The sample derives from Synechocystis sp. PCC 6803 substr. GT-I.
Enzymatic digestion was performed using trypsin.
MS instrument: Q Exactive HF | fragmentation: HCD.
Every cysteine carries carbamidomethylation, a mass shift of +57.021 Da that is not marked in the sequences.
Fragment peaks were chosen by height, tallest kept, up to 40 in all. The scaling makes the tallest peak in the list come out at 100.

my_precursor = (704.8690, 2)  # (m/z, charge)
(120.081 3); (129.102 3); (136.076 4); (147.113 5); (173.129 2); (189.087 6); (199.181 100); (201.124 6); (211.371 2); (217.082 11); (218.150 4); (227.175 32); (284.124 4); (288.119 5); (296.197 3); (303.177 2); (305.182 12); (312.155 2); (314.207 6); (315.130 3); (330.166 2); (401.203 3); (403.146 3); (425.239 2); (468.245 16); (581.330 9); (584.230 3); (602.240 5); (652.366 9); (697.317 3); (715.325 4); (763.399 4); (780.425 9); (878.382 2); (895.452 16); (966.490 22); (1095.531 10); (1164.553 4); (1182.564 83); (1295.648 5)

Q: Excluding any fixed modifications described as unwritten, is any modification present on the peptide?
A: No, none.

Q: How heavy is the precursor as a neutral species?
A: 1407.723 Da = 2 × (m/z − 1.00728).

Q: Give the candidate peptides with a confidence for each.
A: IISEADQALYSAK
Estimated confidence: secure, 99%
Other possibilities: none

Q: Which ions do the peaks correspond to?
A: y1 = 147.11; y2 = 218.15; y3 = 305.18; y4 = 468.25; y5 = 581.33; y6 = 652.37; y7 = 780.43; y8 = 895.45; y9 = 966.49; y10 = 1095.53; y11 = 1182.56; y12 = 1295.65; b2 = 227.18; b3 = 314.21; y1-H2O = 129.10; y2-NH3 = 201.12; y7-NH3 = 763.40; y11-H2O = 1164.55; b3-H2O = 296.20; b4-H2O = 425.24; a2 = 199.18; int SE-CO = 189.09; int SE = 217.08; int SEA = 288.12; int ISE-H2O = 312.16; int ADQ = 315.13; int ISE = 330.17; int ISEA = 401.20; int SEAD = 403.15; imm Y = 136.08

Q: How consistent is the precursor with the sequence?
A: The m/z calculates to 704.8696, so the error is -0.8 ppm.

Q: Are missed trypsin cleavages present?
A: The peptide contains none.

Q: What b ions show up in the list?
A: b2 and b3.

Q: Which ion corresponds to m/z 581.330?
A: You are looking at y5 at m/z 581.330, which corresponds to the last 5 residues (LYSAK), charge 1+.